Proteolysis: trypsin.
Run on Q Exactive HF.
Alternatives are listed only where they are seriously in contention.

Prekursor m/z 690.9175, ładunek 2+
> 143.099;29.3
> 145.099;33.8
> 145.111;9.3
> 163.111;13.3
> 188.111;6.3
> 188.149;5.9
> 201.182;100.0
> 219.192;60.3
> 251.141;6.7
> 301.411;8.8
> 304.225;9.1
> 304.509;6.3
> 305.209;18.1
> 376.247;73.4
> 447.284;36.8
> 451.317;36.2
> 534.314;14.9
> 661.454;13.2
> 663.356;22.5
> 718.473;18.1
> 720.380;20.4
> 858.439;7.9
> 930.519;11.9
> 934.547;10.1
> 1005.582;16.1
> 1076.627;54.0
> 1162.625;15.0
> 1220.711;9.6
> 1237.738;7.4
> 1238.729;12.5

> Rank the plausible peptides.
(+304.21)-AASEGPLK(+304.21) (prob. 0.99)

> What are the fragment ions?
376.247 [b1], 447.284 [b2], 451.317 [y1], 663.356 [b4], 720.380 [b5], 305.209 [tag ion], 718.473 [y4], 1005.582 [y7], 534.314 [b3], 661.454 [y3], 930.519 [b7], 934.547 [y6]

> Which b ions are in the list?
b1, b2, b3, b4, b5 and b7.

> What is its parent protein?
Glyceraldehyde-3-phosphate dehydrogenase (C7M84_002269, A0A3R7PW84), residues 391 to 398; it is shared, with other genes numbering 1.

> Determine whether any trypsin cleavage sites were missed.
There are none.

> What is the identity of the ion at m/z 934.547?
Peak m/z 934.547 -> y6: the last 6 residues (SEGPLK), charge 1+.